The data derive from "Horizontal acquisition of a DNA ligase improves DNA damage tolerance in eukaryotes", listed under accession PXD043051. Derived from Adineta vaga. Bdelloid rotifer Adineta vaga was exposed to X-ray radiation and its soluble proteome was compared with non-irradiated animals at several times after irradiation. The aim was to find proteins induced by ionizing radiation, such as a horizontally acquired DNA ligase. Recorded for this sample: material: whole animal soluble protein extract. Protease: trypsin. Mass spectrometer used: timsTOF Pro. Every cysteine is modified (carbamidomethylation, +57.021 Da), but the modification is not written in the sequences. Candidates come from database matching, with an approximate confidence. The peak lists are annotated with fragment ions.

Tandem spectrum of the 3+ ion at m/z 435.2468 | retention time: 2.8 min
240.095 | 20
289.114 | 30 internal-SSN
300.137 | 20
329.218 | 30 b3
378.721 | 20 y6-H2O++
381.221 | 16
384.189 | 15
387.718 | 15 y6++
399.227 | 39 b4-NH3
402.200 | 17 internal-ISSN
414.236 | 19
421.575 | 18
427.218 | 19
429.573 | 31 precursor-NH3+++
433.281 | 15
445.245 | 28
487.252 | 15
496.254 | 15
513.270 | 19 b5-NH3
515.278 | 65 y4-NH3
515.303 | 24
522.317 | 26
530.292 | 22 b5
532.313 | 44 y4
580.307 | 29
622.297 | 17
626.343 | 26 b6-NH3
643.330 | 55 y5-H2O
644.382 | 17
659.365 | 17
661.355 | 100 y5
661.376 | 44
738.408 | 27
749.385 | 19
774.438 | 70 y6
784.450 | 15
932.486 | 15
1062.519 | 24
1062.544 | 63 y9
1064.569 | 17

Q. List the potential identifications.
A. KISSNLEQEKK, 98%

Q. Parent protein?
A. Nucleoside diphosphate kinase-like domain-containing protein (XAT740_LOCUS13641, A0A814HGV0, Adineta ricciae), residues 137 to 147 (shared; other genes: 1).

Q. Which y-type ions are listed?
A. y4, y5, y6 and y9.

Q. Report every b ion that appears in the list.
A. b3 and b5.